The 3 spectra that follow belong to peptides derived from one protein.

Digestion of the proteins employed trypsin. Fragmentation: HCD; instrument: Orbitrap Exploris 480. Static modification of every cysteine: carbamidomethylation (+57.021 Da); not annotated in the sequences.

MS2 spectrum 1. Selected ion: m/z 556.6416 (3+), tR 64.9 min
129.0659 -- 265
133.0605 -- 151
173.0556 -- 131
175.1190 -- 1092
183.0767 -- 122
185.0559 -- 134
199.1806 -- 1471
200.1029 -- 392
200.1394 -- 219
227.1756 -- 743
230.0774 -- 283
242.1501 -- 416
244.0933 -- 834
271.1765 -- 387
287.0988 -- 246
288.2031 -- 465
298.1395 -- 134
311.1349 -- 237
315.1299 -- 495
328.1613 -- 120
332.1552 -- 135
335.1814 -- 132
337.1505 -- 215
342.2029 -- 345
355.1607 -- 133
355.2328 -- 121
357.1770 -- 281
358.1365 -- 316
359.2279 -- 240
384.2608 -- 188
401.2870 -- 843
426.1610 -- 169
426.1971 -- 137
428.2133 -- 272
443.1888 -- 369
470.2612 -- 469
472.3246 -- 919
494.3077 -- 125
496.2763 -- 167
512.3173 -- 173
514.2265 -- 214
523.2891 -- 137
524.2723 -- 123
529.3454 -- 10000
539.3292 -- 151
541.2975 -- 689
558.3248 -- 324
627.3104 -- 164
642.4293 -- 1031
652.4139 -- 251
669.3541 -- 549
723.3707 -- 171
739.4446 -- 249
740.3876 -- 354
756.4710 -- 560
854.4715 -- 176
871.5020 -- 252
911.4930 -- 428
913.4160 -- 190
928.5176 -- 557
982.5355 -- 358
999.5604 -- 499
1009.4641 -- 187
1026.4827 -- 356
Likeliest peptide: LLDQAQAGDNIGALLR [very high]
Explained peaks:
129.0659  internal-AG
173.0556  internal-GD
175.1190  y1
199.1806  a2
200.1029  internal-QA
227.1756  b2
230.0774  internal-DN
242.1501  internal-IGA
244.0933  internal-DQ
271.1765  y2-17
287.0988  internal-GDN
288.2031  y2
315.1299  internal-DQA
328.1613  internal-QAQ
342.2029  b3
355.2328  internal-IGAL
357.1770  internal-LDQ
358.1365  internal-AGDN
384.2608  y3-17
401.2870  y3
428.2133  internal-LDQA
443.1888  internal-DQAQ
470.2612  b4
472.3246  y4
512.3173  y5-17
523.2891  b5-18
524.2723  b5-17
529.3454  y5
541.2975  b5
642.4293  y6
669.3541  b6
723.3707  b7-17
739.4446  y7-17
740.3876  b7
756.4710  y7
854.4715  y8-17
871.5020  y8
911.4930  y9-17
928.5176  y9
982.5355  y10-17
999.5604  y10
1009.4641  b10-17
1026.4827  b10

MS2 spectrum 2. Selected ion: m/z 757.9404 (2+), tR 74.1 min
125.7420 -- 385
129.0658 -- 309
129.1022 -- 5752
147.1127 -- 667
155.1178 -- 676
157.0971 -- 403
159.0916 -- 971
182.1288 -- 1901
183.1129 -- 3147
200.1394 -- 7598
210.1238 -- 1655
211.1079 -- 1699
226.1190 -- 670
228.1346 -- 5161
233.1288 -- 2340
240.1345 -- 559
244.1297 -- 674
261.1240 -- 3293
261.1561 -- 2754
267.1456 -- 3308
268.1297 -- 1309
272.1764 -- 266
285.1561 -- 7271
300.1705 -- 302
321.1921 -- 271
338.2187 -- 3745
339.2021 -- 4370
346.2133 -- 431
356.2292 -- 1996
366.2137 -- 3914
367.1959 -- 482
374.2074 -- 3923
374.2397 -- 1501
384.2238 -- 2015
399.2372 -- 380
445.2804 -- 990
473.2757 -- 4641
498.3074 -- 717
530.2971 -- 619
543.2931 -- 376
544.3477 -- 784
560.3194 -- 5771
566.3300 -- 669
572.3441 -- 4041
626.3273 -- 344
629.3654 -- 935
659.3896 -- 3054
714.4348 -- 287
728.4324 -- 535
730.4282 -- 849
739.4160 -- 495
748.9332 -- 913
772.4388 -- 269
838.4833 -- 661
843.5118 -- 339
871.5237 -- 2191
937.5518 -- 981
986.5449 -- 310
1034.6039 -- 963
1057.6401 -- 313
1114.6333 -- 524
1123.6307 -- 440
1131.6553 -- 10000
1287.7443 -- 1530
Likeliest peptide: QVGVPYIVVWLNK [very high]
Explained peaks:
129.1022  y1-18
147.1127  y1
157.0971  internal-VG
159.0916  immonium W
200.1394  a2
210.1238  b2-18
211.1079  b2-17
228.1346  b2
233.1288  internal-PY-28
244.1297  y2-17
261.1240  internal-PY
261.1561  y2
267.1456  b3-18
268.1297  b3-17
272.1764  internal-WL-28
285.1561  b3
300.1705  internal-WL
356.2292  y3-18
366.2137  b4-18
367.1959  b4-17
374.2074  internal-PYI
374.2397  y3
384.2238  b4
399.2372  internal-VWL
473.2757  internal-VPYI
498.3074  internal-IVVW
543.2931  y4-17
560.3194  y4
566.3300  y9^2+
572.3441  internal-PYIVV
626.3273  b6-18
659.3896  y5
739.4160  b7-18
748.9332  parent-18^2+
838.4833  b8-18
937.5518  b9-18
1034.6039  y8
1114.6333  y9-17
1123.6307  b10-18
1131.6553  y9
1287.7443  y11

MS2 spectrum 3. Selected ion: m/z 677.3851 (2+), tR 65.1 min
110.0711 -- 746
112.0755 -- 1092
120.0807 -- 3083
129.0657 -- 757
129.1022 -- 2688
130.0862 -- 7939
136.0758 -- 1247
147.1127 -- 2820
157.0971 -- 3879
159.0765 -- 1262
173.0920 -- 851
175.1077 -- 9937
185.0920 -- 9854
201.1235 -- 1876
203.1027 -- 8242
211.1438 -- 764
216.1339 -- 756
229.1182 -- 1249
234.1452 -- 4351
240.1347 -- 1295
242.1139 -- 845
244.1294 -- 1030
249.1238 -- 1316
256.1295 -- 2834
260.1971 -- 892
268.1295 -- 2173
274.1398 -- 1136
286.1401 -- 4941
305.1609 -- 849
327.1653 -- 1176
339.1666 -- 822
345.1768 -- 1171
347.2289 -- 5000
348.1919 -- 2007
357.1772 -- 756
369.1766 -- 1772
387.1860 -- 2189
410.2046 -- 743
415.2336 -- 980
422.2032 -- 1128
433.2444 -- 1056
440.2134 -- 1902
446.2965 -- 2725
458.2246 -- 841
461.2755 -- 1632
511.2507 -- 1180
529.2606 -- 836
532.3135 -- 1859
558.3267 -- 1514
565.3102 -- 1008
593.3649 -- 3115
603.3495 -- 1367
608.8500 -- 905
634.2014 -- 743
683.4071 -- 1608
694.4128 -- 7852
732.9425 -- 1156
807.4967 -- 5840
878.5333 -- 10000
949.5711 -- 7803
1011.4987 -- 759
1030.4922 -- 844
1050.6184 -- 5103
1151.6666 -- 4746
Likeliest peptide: TTTTAAITFVLSK [very high]
Explained peaks:
120.0807  immonium F
129.1022  y1-18
130.0862  y1-17
147.1127  y1
173.0920  internal-TA
175.1077  a2
185.0920  b2-18
201.1235  internal-LS
203.1027  b2
216.1339  y2-18
234.1452  y2
244.1294  internal-TAA
249.1238  internal-TF
256.1295  internal-TTA-18
274.1398  internal-TTA
286.1401  b3-18
345.1768  internal-TTAA
347.2289  y3
348.1919  internal-TFV
387.1860  b4-18
433.2444  internal-AITF
446.2965  y4
458.2246  b5-18
461.2755  internal-ITFV
529.2606  b6-18
593.3649  y5
694.4128  y6
807.4967  y7
878.5333  y8
949.5711  y9
1050.6184  y10
1151.6666  y11

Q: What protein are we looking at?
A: Elongation factor Tu (tuf, A0A857DGL7).

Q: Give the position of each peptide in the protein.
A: TTTTAAITFVLSK (26-38), QVGVPYIVVWLNK (125-137), LLDQAQAGDNIGALLR (271-286).

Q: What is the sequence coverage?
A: covered=42; length=400 residues; coverage=10%